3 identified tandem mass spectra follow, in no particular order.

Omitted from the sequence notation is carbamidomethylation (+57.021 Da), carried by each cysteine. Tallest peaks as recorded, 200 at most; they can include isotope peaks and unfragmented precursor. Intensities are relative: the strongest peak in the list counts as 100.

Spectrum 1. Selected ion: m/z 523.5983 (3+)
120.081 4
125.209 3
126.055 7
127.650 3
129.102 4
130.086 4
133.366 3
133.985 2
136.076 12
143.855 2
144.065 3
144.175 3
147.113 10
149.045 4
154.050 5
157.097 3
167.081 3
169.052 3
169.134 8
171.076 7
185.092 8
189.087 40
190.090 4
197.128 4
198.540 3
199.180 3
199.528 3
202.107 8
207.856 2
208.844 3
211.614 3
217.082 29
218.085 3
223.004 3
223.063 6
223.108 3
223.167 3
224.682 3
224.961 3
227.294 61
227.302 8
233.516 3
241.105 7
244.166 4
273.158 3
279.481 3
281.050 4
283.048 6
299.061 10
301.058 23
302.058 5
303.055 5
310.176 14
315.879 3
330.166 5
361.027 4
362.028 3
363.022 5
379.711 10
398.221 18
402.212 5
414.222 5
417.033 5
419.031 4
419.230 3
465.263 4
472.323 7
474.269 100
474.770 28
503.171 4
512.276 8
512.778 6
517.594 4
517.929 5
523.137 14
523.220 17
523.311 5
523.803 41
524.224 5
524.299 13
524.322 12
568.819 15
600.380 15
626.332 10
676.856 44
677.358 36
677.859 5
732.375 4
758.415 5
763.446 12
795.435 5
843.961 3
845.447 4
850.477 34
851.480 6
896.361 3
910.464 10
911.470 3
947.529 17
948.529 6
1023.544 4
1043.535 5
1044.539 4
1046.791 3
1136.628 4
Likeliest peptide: SETDLLDIRSEYK
Match confidence: secure
Other possibilities: n/a
Calculated monoisotopic mass: 1567.7730 Da
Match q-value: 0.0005
Ion assignments: 129.102 y1-H2O, 130.086 y1-NH3, 136.076 imm. Y, 147.113 y1, 189.087 a2, 190.090 a2 13C, 217.082 b2, 218.085 b2 13C, 310.176 y2, 330.166 int TDL, 398.221 y6++, 512.276 y8++, 512.778 y8++ 13C, 517.594 p-H2O+++, 517.929 p-H2O+++ 13C, 568.819 y9++, 626.332 y10++, 676.856 y11++, 677.358 y11++ 13C, 677.859 y11++ 13C2, 732.375 y12-H2O++, 795.435 y6, 910.464 y7, 911.470 y7 13C, 1023.544 y8, 1043.535 b9, 1044.539 b9 13C, 1136.628 y9

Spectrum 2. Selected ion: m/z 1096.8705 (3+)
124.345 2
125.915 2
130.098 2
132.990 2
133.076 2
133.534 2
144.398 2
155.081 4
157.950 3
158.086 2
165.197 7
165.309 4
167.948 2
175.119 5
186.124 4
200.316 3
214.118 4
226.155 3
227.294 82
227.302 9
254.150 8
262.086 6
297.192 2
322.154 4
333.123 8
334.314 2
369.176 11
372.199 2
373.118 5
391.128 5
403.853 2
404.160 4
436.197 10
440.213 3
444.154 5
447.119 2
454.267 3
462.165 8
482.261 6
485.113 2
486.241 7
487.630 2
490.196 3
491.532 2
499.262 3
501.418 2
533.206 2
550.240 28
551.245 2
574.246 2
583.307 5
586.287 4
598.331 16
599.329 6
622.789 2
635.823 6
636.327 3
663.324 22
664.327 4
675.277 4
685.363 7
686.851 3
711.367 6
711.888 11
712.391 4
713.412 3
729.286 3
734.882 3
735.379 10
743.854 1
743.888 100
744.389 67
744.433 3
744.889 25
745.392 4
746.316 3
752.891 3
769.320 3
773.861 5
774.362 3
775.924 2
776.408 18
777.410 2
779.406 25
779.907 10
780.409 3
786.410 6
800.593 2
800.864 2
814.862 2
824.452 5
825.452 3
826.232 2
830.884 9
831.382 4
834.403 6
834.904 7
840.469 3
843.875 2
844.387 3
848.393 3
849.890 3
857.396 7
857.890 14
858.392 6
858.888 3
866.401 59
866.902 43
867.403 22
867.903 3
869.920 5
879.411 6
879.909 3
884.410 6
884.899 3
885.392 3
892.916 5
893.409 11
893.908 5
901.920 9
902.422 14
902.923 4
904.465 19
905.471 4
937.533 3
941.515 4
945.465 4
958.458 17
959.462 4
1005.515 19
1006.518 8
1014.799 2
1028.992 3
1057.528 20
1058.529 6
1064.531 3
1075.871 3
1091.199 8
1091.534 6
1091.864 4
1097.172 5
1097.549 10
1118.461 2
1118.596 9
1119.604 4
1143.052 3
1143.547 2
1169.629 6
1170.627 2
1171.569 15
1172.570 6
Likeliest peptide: DLRNVSTGDVNVEM(+15.99)NAAPGVDLTQLLNNM(+15.99)R
Match confidence: secure
Other possibilities: n/a
Calculated monoisotopic mass: 3287.5874 Da
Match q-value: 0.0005
Ion assignments: 155.081 int PG, 175.119 y1, 186.124 int NV-CO, 214.118 int NV, 254.150 int PGV, 262.086 int M(+15.99)N, 322.154 y2, 333.123 int M(+15.99)NA, 369.176 int PGVD, 372.199 y3-CH4SO, 373.118 int EM(+15.99)N-H2O, 391.128 int EM(+15.99)N, 404.160 int M(+15.99)NAA, 436.197 y3, 462.165 int EM(+15.99)NA, 482.261 int PGVDL, 486.241 y4-CH4SO, 490.196 int NVEM(+15.99), 499.262 b4, 550.240 y4, 551.245 y4 13C, 583.307 int PGVDLT, 586.287 b11++, 598.331 b5, 599.329 y5-CH4SO, 635.823 b12++, 636.327 b12++ 13C, 663.324 y5, 664.327 y5 13C, 685.363 b6, 686.851 y12-NH3++, 711.888 y13-CH4SO++, 712.391 y13-CH4SO++ 13C, 734.882 y13-H2O++, 735.379 y13-NH3++, 743.888 y13++, 744.389 y13++ 13C, 744.889 y13++ 13C2, 745.392 y13++ 13C3, 773.861 b14++, 774.362 b14++ 13C, 776.408 y6, 777.410 y6 13C, 779.406 y14++, 779.907 y14++ 13C, 780.409 y14++ 13C2, 786.410 b7, 830.884 b15++, 831.382 b15++ 13C, 840.469 y7-CH4SO, 857.396 b16-H2O++, 857.890 b16-NH3++, 858.392 b16-NH3++ 13C, 858.888 b16-NH3++ 13C2, 866.401 b16++, 866.902 b16++ 13C, 867.403 b16++ 13C2, 867.903 b16++ 13C3, 892.916 b17-H2O++, 893.409 b17-NH3++, 893.908 b17-NH3++ 13C, 901.920 b17++, 902.422 b17++ 13C, 902.923 b17++ 13C2, 904.465 y7, 905.471 y7 13C, 941.515 y8-CH4SO, 945.465 y17++, 958.458 b9, 959.462 b9 13C, 1005.515 y8, 1006.518 y8 13C, 1057.528 b10, 1058.529 y29+++, 1091.199 p-NH3+++, 1091.534 p-NH3+++ 13C, 1091.864 p-NH3+++ 13C2, 1118.596 y9, 1119.604 y9 13C, 1169.629 y10-CH4SO, 1170.627 y10-CH4SO 13C, 1171.569 b11, 1172.570 b11 13C

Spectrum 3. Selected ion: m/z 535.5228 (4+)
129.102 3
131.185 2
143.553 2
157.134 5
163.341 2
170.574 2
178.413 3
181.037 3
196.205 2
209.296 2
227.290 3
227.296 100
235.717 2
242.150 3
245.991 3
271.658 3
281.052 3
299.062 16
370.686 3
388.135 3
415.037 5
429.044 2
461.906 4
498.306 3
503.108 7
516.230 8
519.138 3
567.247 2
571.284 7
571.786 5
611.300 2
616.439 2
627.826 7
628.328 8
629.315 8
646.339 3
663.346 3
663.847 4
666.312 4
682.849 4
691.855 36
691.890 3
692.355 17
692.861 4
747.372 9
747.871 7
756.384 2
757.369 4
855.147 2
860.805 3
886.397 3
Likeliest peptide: KEEELQGALARGDDETLHK
Match confidence: probable
Other possibilities: n/a
Calculated monoisotopic mass: 2138.0604 Da
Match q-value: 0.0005
Ion assignments: 129.102 y1-H2O, 242.150 int GAL, 388.135 int EEE, 498.306 y4, 516.230 b4, 571.284 y10++, 571.786 y10++ 13C, 611.300 b5-H2O, 627.826 y11++, 628.328 y11++ 13C, 629.315 b5, 663.346 y12++, 663.847 y12++ 13C, 682.849 y13-H2O++, 691.855 y13++, 692.355 y13++ 13C, 692.861 y13++ 13C2, 747.372 y14-NH3++, 747.871 y14-NH3++ 13C, 757.369 b6

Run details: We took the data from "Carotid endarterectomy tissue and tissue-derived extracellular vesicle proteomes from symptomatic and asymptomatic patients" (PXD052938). Taxon: Homo sapiens. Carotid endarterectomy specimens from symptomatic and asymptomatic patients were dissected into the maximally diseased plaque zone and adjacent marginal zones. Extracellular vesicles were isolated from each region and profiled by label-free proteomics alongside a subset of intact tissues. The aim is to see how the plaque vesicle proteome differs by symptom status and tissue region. Digestion of the proteins employed trypsin. Instrument: Orbitrap Exploris 480; fragmentation: HCD.